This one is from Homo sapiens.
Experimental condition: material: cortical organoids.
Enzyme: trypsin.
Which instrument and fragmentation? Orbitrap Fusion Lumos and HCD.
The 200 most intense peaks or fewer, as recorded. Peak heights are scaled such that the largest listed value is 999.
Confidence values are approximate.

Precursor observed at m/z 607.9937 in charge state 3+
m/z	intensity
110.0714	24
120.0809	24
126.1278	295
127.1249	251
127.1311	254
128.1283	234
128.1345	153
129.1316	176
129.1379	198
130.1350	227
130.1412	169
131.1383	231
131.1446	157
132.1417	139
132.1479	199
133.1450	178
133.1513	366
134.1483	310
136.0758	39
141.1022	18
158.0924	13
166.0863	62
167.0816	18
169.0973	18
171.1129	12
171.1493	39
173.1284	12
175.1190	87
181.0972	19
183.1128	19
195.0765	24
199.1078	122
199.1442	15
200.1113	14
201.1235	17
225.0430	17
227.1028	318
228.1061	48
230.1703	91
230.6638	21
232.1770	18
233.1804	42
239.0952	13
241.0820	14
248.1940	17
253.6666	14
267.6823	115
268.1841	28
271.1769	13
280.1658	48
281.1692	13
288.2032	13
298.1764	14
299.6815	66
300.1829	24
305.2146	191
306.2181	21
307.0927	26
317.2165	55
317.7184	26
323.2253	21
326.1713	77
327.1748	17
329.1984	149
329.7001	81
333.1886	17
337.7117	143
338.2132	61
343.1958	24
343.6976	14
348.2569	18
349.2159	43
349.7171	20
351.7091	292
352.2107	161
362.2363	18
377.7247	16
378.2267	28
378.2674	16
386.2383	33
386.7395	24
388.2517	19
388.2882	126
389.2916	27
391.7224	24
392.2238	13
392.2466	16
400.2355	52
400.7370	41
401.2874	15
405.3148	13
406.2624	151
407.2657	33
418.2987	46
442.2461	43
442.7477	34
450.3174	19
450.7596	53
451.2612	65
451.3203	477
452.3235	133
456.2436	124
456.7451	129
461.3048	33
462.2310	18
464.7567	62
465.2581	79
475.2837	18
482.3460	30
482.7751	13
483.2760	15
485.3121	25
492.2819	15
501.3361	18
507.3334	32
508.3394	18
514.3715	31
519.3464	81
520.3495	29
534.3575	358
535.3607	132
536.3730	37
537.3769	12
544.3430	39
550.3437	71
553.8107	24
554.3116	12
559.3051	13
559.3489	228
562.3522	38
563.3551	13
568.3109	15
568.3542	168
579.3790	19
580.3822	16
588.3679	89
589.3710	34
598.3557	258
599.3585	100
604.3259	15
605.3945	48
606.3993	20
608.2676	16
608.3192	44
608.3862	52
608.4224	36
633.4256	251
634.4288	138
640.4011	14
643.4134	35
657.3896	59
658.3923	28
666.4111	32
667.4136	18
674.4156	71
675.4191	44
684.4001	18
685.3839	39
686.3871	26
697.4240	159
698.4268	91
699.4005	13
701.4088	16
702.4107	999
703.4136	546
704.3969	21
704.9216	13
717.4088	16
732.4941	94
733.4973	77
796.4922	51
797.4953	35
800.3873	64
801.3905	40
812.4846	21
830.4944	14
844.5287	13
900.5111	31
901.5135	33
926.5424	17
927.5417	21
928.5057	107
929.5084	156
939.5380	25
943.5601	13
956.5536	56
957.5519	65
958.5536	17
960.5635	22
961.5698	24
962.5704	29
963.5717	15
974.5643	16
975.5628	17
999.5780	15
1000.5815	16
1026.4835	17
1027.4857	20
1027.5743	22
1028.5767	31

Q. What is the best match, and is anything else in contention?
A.
* (+304.21)-TIS(+79.97)NPEVVM(+15.99)K(+304.21), probability 99%

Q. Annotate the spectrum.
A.
- 702.4107: b4-H3PO4
- 703.4136: b4-H3PO4 iso1
- 451.3203: y1
- 133.1513: tag reporter
- 534.3575: y2-CH4SO
- 134.1483: tag reporter
- 126.1278: tag reporter
- 598.3557: y2
- 127.1311: tag reporter
- 633.4256: y3-CH4SO
- 127.1249: tag reporter
- 128.1283: tag reporter
- 131.1383: tag reporter
- 130.1350: tag reporter
- 132.1479: tag reporter
- 129.1379: tag reporter
- 305.2146: intact tag
- 133.1450: tag reporter
- 129.1316: tag reporter
- 130.1412: tag reporter
- 697.4240: y3
- 131.1446: tag reporter
- 128.1345: tag reporter
- 406.2624: b1
- 132.1417: tag reporter
- 634.4288: y3-CH4SO iso1
- 452.3235: y1 iso1
- 535.3607: y2-CH4SO iso1
- 267.6823: y2-CH4SO²⁺
- 928.5057: b6-H3PO4
- 599.3585: y2 iso1
- 732.4941: y4-CH4SO
- 698.4268: y3 iso1
- 588.3679: b3-H3PO4
- 519.3464: b2
- 326.1713: PEV internal
- 733.4973: y4-CH4SO iso1
- 299.6815: y2²⁺
- 800.3873: b4
- 317.2165: y3-CH4SO²⁺
- 796.4922: y4
- 349.2159: y3²⁺
- 801.3905: b4 iso1
- 797.4953: y4 iso1
- 589.3710: b3-H3PO4 iso1
- 407.2657: b1 iso1
- 520.3495: b2 iso1
- 268.1841: y2-CH4SO²⁺ iso1
- 317.7184: y3-CH4SO²⁺ iso1
- 300.1829: y2²⁺ iso1
- 1027.5743: b7-H3PO4
- 306.2181: intact tag iso1
- 349.7171: y3²⁺ iso1
- 1027.4857: b6 iso1
- 501.3361: b2-H2O
- 327.1748: PEV internal iso1
- 1026.4835: b6
- 378.2674: a1

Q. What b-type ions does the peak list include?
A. b1, b2, b4 and b6.